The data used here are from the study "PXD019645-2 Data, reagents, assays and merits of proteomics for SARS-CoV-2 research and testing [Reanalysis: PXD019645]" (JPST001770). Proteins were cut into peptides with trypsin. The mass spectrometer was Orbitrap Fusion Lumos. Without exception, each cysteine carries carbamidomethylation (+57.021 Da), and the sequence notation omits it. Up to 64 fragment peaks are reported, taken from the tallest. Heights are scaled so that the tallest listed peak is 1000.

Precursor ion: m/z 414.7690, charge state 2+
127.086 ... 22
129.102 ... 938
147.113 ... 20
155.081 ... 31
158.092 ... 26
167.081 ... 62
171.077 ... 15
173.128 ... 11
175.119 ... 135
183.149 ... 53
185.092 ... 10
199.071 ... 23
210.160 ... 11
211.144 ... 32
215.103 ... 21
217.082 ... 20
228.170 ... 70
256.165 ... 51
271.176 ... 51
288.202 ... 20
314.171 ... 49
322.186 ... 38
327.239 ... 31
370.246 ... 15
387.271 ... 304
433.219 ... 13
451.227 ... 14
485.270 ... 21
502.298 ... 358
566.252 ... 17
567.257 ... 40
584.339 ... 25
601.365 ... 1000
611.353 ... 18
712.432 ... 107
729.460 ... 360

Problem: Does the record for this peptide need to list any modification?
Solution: No modifications to list.

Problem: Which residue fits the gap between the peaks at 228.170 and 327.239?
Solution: Gap 99.069: valine (V), residue mass 99.068.

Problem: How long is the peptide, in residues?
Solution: The peptide has 7 residues.

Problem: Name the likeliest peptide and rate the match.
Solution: VKVDVLR
Confidence in the match: very high

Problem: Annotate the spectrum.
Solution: 601.365 is y5; 729.460 is y6; 502.298 is y4; 387.271 is y3; 175.119 is y1; 712.432 is y6-17; 228.170 is b2; 314.171 is int. VDV; 211.144 is b2-17; 327.239 is b3; 158.092 is y1-17; 584.339 is y5-17; 215.103 is int. VD; 485.270 is y4-17; 288.202 is y2; 370.246 is y3-17; 210.160 is b2-18